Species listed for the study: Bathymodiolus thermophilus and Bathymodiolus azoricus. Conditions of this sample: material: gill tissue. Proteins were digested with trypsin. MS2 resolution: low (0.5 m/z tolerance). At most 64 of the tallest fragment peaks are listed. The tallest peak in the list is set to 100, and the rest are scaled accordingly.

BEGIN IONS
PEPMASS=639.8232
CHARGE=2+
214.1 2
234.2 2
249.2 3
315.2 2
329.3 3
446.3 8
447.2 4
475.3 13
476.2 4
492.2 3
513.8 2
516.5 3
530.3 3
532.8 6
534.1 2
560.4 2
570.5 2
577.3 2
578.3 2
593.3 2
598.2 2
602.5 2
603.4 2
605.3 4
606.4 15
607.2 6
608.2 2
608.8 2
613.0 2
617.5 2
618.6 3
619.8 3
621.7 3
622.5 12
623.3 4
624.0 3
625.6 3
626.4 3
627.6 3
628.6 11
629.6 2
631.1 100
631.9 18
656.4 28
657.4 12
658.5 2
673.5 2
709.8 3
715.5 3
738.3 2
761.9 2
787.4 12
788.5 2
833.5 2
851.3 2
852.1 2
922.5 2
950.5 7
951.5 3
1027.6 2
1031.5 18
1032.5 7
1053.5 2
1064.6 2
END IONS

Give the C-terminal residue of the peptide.
K, that is, lysine.

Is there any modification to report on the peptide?
No modifications to list.

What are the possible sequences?
QSIYMPLPDSK
Confidence: 0.98

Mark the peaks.
631.1 is precursor-H2O 2+; 656.4 is y6; 606.4 is b5-NH3; 475.3 is b4-NH3; 787.4 is y7; 657.4 is y6 M+1; 446.3 is y4; 950.5 is y8; 607.2 is b5-NH3 M+1; 623.3 is b5; 605.3 is b5-H2O; 476.2 is b4-NH3 M+1; 492.2 is b4; 329.3 is b3; 951.5 is y8 M+1; 1027.6 is b9-H2O; 788.5 is y7 M+1

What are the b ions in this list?
b3, b4 and b5.